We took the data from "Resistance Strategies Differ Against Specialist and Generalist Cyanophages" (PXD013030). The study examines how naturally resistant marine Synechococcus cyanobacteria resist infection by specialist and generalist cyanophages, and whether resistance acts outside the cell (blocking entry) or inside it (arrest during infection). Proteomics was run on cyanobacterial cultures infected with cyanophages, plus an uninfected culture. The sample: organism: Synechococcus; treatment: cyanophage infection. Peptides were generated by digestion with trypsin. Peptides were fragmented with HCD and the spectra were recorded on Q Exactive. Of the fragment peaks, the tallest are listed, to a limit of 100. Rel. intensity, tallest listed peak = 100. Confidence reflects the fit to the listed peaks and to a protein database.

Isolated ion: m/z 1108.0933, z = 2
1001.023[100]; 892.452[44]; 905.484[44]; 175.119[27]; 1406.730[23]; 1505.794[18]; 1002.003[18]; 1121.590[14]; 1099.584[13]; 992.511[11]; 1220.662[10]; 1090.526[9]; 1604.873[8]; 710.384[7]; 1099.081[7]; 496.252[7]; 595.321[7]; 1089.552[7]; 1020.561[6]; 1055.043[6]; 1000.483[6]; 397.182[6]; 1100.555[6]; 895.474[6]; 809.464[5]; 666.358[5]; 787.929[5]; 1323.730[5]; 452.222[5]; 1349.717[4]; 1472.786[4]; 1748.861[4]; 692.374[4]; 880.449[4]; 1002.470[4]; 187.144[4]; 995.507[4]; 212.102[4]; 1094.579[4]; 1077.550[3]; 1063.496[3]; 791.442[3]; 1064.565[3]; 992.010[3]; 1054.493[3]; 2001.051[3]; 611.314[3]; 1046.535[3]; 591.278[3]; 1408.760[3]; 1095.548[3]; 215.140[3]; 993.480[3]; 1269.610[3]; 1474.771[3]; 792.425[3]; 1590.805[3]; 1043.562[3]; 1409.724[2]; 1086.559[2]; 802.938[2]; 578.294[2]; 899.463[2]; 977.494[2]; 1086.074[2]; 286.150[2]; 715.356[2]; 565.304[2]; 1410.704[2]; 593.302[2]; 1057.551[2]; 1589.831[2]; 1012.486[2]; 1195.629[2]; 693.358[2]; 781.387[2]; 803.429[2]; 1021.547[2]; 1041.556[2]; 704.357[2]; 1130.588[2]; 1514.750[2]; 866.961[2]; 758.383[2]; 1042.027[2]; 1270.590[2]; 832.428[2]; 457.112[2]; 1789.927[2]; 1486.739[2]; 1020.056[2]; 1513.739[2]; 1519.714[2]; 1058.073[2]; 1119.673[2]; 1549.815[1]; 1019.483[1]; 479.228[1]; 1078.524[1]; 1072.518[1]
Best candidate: TLPNGQVVGEVTKPETINYR (almost certain)
PTMs: none | Elemental formula: C97H159N27O32 | Precursor mass error: +3.4 ppm | Matched intensity: 66%
Ions assigned:
175.12  y1
187.14  a2
212.10  internal PN
215.14  b2
397.18  internal PNGQ
452.22  y3
496.25  internal PNGQV
565.30  y4
593.30  b6-H2O
595.32  internal PNGQVV
611.31  b6
666.36  y5
692.37  b7-H2O
693.36  b7-NH3
710.38  b7
791.44  b8-H2O
792.43  b8-NH3
802.94  y14++
803.43  y14++ iso1
809.46  b8
866.96  y15++
892.45  y7
895.47  y16++
977.49  b10-H2O
992.01  y18-H2O++
992.51  y18-NH3++
995.51  b10
1001.02  y18++
1020.56  y8
1021.55  y8 iso1
1057.55  y19++
1077.55  b11-NH3
1094.58  b11
1099.08  p-H2O++
1099.58  p-NH3++
1121.59  y9
1195.63  b12
1220.66  y10
1323.73  b13
1349.72  y11
1406.73  y12
1505.79  y13
1549.82  b15
1604.87  y14
1789.93  y16
2001.05  y18